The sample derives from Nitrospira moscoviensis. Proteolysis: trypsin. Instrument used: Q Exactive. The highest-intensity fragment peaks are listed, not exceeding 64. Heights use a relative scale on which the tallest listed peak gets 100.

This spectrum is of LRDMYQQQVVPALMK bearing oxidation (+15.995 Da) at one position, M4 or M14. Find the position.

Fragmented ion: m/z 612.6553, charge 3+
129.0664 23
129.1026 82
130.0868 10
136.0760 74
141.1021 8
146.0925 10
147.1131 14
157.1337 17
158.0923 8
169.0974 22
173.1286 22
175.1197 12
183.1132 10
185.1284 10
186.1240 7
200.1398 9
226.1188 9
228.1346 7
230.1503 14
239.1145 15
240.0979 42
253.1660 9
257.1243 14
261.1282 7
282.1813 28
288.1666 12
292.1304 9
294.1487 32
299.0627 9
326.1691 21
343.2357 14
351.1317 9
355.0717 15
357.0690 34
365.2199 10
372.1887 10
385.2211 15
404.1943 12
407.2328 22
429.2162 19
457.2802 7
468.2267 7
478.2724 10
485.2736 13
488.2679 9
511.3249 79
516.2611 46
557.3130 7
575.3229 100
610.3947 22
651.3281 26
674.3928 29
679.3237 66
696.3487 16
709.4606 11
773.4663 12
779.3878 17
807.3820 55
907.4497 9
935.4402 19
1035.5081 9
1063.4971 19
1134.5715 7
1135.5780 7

The modified site is M14, giving LRDMYQQQVVPALM[Oxidation]K. Placement on M14 fits b4 at 516.2611, y5 at 575.3229 and b6 at 807.3820; placement on M4 does not.

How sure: secure
Peaks accounted for: {"y1": 147.1131, "y2": 294.1487, "y3": 407.2328, "y4": 478.2724, "y5": 575.3229, "y5++": 288.1666, "y6": 674.3928, "y7": 773.4663, "b3": 385.2211, "b4": 516.2611, "b5": 679.3237, "b6": 807.3820, "b6++": 404.1943, "b7": 935.4402, "b7++": 468.2267, "b8": 1063.4971, "y1-H2O": 129.1026, "y1-NH3": 130.0868, "y2-CH4SO": 230.1503, "y3-CH4SO": 343.2357, "y5-CH4SO": 511.3249, "y6-CH4SO": 610.3947, "y7-CH4SO": 709.4606, "b2-NH3": 253.1660, "a4": 488.2679, "a5": 651.3281, "a6": 779.3878, "a7": 907.4497, "a8": 1035.5081, "internal PA-CO": 141.1021, "internal AL-CO": 157.1337, "internal PA": 169.0974, "internal AL": 185.1284, "internal QV-CO": 200.1398, "internal QV": 228.1346, "internal QQ": 257.1243, "internal LM[Oxidation]": 261.1282, "internal PAL": 282.1813, "internal YQ": 292.1304, "internal PALM[Oxidation]": 429.2162, "imm(Y)": 136.0760}